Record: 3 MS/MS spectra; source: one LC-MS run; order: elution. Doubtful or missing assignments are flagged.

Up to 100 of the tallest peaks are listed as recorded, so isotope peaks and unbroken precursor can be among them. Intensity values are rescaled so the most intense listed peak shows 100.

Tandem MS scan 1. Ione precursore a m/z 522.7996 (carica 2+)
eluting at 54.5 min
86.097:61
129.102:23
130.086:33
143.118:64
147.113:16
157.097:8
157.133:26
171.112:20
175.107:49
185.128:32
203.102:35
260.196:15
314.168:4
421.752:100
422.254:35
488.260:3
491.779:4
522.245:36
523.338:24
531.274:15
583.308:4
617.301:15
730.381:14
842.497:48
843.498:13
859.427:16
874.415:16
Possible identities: no peptide assigned

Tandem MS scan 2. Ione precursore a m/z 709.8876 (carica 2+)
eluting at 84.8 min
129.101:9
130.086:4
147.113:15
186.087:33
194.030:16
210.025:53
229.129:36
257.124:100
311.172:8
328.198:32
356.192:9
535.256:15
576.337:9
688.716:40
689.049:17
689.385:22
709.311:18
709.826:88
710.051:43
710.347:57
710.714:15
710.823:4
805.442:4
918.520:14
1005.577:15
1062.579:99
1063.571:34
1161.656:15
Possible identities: not identified

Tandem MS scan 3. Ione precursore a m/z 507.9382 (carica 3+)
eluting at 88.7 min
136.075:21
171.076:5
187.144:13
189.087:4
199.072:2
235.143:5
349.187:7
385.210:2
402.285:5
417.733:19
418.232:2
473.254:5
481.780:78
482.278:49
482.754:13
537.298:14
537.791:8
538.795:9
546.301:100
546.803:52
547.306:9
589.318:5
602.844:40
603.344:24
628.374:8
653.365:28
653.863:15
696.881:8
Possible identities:
1. ESTLEGFRAEVRK: firm
Fragment assignments: 189.087 -> a2; 199.072 -> b2-H2O; 402.285 -> y3; 481.780 -> y8 2+; 482.278 -> y8 2+ isotope; 537.298 -> y9-H2O 2+; 537.791 -> y9-NH3 2+; 546.301 -> y9 2+; 546.803 -> y9 2+ isotope; 547.306 -> y9 2+ 2nd isotope; 602.844 -> y10 2+; 603.344 -> y10 2+ isotope; 653.365 -> y11 2+; 653.863 -> y11 2+ isotope; 696.881 -> y12 2+

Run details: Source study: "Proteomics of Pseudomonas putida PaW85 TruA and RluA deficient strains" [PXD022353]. The sample under study is from Pseudomonas putida KT2440. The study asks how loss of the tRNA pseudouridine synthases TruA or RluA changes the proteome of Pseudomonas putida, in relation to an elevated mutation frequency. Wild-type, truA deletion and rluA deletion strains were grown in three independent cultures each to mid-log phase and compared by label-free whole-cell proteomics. Protease for the digest: trypsin. Run on LTQ Orbitrap XL.